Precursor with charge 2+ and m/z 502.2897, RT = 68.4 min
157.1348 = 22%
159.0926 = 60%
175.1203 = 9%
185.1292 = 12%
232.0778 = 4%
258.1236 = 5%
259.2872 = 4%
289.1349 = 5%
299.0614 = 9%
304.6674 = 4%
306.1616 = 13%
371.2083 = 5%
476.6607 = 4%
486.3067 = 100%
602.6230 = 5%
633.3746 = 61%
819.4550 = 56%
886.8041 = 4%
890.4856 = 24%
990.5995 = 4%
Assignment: LAWFPLTR (99%)
Chemical formula: C50H74N12O10
Protein match: Dysferlin (DYSF, O75923)
Protein positions: 1255-1262
Species: Homo sapiens
Precursor neutral mass: 1002.565 Da
Residues the ladder does not order: P5-T7
Ions assigned: 175.1203 = y1+ | 486.3067 = y4+ | 633.3746 = y5+ | 819.4550 = y6+ | 890.4856 = y7+ | 185.1292 = b2+ | 371.2083 = b3+ | 157.1348 = a2+ | 258.1236 = int. AW | 159.0926 = immonium W

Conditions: organism=Homo sapiens. FFPE kidney sections; glomeruli laser-microdissected, heat-extracted in Tris/zwittergent, reduced (TCEP), alkylated, trypsin/LysC digested; nanoLC C18 80-min gradient, DDA on Orbitrap Exploris 480 or Q Exactive HF. Conditions of this sample: material: laser-microdissected glomeruli (FFPE kidney biopsy); clinical group: C3 glomerulonephritis. Peptides were produced with trypsin as the protease.